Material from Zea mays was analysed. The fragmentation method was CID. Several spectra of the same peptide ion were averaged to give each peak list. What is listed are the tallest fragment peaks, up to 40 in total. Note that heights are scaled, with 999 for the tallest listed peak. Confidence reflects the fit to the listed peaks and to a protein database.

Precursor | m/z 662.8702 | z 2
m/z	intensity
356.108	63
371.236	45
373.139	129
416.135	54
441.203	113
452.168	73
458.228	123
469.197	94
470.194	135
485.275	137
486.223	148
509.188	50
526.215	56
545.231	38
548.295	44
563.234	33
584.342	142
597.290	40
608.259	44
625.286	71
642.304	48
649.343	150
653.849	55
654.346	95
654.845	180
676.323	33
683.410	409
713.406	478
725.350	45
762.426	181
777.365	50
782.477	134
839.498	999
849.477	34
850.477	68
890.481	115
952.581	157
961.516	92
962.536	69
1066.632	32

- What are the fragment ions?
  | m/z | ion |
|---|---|
| 371.236 | y3 |
| 485.275 | y4 |
| 584.342 | y5 |
| 683.410 | y6 |
| 782.477 | y7 |
| 839.498 | y8 |
| 952.581 | y9 |
| 1066.632 | y10 |
| 373.139 | b4 |
| 486.223 | b5 |
| 642.304 | b7 |
| 469.197 | b5-NH3 |
| 526.215 | b6-NH3 |
| 625.286 | b7-NH3 |
| 458.228 | a5 |
| 653.849 | precursor-H2O²⁺ |
| 654.346 | precursor-NH3²⁺ |

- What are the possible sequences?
  GSNNIGVVVNPVR
Estimated confidence: high

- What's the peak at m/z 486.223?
  That's b5 at m/z 486.223, in other words the first 5 residues (GSNNI), charge 1+.